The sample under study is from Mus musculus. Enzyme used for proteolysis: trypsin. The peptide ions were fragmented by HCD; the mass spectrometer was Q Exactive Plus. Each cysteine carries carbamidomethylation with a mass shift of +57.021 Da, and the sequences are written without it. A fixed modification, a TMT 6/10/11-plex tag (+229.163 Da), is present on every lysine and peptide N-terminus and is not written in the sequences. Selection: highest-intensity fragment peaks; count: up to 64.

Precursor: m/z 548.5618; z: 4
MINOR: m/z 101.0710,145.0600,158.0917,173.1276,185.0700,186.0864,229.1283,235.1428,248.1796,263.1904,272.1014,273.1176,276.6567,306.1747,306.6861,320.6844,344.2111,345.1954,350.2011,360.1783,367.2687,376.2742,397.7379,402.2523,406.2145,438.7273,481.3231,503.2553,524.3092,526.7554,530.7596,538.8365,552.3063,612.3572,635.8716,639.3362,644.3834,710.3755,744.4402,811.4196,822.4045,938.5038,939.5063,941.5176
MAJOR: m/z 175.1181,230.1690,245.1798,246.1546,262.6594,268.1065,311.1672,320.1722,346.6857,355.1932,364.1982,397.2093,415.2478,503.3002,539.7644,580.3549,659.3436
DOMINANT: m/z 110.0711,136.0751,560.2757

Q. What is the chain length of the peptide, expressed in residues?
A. 13 residues in total.

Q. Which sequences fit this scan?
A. ATTHSLQM[+15.9949]DEVKK [0.99]

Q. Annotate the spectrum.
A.
- immonium Q, 101.0710
- immonium H, 110.0711
- cleaved tag, 230.1690
- y2+++, 245.1798
- b4++, 320.6844
- b5-H2O++, 355.1932
- b5++, 364.1982
- y2++, 367.2687
- y1+, 376.2742
- b2+, 402.2523
- y4++, 481.3231
- b3+, 503.3002
- y5++, 538.8365
- y6-CH4SO++, 580.3549
- y6++, 612.3572

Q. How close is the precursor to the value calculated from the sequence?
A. m/z (calc) = 548.5644; error = -4.8 ppm.